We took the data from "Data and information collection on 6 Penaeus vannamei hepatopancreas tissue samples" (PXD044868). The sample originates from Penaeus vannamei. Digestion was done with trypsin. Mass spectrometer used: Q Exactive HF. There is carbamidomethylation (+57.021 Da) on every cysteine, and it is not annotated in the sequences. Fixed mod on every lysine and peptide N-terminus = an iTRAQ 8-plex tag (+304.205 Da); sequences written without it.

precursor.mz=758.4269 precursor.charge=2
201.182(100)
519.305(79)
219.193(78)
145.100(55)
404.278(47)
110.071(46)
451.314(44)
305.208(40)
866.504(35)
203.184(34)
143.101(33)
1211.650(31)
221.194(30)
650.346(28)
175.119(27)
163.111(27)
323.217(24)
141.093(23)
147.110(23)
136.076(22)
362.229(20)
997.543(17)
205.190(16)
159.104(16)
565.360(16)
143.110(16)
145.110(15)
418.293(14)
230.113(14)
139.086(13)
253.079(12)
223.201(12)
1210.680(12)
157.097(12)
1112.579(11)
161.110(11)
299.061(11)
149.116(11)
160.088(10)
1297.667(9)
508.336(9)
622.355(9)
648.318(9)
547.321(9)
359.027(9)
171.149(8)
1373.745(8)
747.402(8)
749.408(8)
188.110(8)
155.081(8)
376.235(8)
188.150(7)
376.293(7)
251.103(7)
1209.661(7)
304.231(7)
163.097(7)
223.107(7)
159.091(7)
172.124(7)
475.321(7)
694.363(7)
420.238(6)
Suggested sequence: VDMPGFGGK
ID confidence: 99%
Lower-ranked matches: none
PTMs: only the fixed ones
Calculated monoisotopic mass: 1514.8377 Da
Backbone bonds with an ion: 7 of 8
Order taken from the database: G5-F6
Ion assignments:
376.293 a1
404.278 b1
451.314 y1
508.336 y2
519.305 b2
565.360 y3
622.355 a3
650.346 b3
747.402 b4
749.408 p-H2O²⁺
866.504 y6
997.543 y7
1112.579 y8